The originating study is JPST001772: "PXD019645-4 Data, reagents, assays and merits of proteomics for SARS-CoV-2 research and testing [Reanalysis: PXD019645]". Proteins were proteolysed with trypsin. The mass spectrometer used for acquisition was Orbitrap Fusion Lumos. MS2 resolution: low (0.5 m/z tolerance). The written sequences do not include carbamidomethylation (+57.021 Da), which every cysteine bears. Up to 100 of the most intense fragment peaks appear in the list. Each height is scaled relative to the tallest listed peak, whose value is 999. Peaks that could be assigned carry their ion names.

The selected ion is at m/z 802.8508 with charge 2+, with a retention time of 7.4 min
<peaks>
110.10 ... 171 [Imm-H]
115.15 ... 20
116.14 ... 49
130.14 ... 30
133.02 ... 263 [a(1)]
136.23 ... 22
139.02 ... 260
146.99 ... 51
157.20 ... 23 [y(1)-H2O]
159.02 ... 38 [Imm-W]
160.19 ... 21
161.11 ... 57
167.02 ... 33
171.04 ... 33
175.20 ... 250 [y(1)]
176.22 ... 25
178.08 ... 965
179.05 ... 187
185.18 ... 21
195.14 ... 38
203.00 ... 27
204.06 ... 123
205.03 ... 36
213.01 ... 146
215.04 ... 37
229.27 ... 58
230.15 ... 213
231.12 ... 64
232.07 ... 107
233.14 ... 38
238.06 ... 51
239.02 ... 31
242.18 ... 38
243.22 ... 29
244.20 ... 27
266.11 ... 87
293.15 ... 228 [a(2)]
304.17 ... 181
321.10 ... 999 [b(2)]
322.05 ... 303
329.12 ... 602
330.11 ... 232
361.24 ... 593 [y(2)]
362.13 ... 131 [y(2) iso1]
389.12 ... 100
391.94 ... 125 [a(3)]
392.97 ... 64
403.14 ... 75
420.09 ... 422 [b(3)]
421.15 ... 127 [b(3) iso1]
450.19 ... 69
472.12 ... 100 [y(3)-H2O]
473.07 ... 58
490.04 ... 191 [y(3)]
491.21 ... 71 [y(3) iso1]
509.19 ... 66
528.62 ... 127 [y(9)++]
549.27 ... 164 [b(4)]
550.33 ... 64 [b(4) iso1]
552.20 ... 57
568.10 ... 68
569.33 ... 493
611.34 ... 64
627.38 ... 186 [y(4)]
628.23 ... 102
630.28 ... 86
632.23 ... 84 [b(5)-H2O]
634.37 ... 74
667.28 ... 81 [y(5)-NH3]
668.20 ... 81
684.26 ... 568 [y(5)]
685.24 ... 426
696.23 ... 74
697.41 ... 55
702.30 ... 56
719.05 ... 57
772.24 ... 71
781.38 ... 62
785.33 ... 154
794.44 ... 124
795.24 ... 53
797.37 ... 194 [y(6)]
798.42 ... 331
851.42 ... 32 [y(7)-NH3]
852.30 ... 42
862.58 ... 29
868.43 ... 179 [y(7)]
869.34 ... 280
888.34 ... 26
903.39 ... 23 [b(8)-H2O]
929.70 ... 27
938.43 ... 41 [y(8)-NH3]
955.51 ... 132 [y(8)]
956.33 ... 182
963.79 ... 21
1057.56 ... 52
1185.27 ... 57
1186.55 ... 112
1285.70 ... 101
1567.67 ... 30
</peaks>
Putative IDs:
1. CCVETSALGHEWR (firm, 99%)
Elemental formula: C66H101N21O22S2
Precursor mass error: -0.1 ppm
Precursor neutral mass: 1603.687 Da